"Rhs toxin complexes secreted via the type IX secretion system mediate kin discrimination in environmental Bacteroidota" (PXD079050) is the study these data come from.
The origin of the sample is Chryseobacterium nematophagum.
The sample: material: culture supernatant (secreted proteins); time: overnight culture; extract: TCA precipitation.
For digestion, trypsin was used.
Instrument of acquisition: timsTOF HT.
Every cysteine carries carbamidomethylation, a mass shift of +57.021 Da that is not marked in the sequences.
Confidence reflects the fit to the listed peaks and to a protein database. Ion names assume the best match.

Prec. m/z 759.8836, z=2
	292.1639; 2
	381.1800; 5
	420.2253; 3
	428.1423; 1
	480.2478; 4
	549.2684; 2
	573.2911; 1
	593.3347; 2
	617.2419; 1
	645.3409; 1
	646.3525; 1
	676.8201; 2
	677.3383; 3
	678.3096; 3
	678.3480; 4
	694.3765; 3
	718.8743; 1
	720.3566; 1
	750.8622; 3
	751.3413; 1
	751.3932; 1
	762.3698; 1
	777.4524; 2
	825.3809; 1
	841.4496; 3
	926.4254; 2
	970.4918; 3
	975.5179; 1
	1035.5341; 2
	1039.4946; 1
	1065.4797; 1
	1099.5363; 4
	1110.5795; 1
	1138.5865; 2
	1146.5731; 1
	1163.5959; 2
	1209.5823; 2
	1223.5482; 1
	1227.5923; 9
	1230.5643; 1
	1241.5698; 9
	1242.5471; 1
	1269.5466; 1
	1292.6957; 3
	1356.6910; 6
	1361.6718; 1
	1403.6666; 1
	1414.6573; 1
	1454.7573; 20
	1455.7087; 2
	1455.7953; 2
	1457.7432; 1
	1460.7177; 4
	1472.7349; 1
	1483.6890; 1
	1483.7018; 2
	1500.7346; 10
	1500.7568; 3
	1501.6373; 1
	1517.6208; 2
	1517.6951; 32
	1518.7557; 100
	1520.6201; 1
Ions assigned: [(381.1800, "y3"), (480.2478, "y4"), (593.3347, "y5"), (694.3765, "y6"), (841.4496, "y7"), (970.4918, "y8"), (1099.5363, "y9"), (1227.5923, "y10"), (678.3480, "y11^2+"), (292.1639, "b2"), (420.2253, "b3"), (549.2684, "b4"), (678.3096, "b5"), (825.3809, "b6"), (926.4254, "b7"), (1138.5865, "b9"), (777.4524, "y7-64"), (1035.5341, "y9-64"), (1163.5959, "y10-64"), (1209.5823, "y10-18"), (646.3525, "y11-64^2+"), (1110.5795, "a9"), (1518.7557, "parent")]
Rank 1: YKQEEFTIVSM[Oxidation]K
Estimated probability: 0.99
Mods: oxidation on M11
Formula: C68H107N15O22S
Monoisotopic mass: 1517.7436 Da
Bonds covered: 9 of 11
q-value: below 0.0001
Protein match: Aspartate-semialdehyde dehydrogenase (asd, A0A3M7TC53)
Residues: 45-56
Protein's organism: Chryseobacterium nematophagum
Observed mass: 1517.753 Da